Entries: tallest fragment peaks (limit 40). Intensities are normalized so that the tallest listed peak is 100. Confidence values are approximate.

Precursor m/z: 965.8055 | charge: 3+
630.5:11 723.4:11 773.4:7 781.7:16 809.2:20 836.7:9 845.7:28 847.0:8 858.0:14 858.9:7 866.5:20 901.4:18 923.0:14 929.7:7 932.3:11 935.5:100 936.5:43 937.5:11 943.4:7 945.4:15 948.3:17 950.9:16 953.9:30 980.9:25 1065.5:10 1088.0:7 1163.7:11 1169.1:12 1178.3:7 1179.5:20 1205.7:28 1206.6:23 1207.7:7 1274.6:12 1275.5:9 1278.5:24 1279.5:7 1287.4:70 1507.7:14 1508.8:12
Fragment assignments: 723.4 is b12++, 858.0 is b15-H2O++ or y23+++, 932.3 is y17++, 935.5 is y8, 936.5 is y8 iso1, 980.9 is b17++, 1163.7 is y10, 1274.6 is b22++, 1278.5 is y11, 1279.5 is y11 iso1, 1507.7 is y14, 1508.8 is y14 iso1
Sequences that fit:
1. HK(cm)TDLNHENLKGGDDLDPNYVLSSR (prob. 0.15)
2. HKTDLNHENLK(cm)GGDDLDPNYVLSSR (prob. 0.15)
Neutral mass: 2894.395 Da

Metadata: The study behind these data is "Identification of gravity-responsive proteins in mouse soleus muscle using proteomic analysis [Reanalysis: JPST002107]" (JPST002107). In terms of species, the sample is from Mus musculus. Proteins were cut into peptides with trypsin. MS/MS on LTQ Orbitrap Elite, fragmentation by CID. Fragment masses are of low resolution, good to about 0.5 m/z.